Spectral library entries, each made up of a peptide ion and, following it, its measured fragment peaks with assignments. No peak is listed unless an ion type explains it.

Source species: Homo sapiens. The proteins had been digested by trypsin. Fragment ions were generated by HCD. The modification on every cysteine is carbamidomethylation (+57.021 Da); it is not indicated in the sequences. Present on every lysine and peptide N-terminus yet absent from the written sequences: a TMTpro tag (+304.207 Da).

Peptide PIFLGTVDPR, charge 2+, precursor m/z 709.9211
112.087  2 (immonium R-17)
120.081  1 (immonium F)
157.108  1 (y1-18)
158.092  2 (y1-17)
175.119  19 (y1)
254.161  3 (y2-18)
255.145  7 (y2-17)
272.171  100 (y2)
305.215  5 (intact tag)
487.356  5 (a2)
515.351  9 (b2)
634.424  3 (a3)
662.419  10 (b3)
747.507  1 (a4)
775.502  5 (b4)
832.525  2 (b5)
933.571  2 (b6)
1147.665  7 (b8)
Chance of being right: 99%

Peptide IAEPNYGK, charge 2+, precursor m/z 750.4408
136.076  12 (immonium Y)
305.215  100 (intact tag)
375.166  11 (PNY internal)
390.303  55 (a1)
418.299  96 (b1)
451.321  71 (y1)
489.336  42 (b2)
508.341  65 (y2)
590.382  18 (a3)
618.378  79 (b3)
671.405  22 (y3)
829.474  12 (b5)
882.500  76 (y5)
993.539  14 (y6-18)
Chance of being right: 99%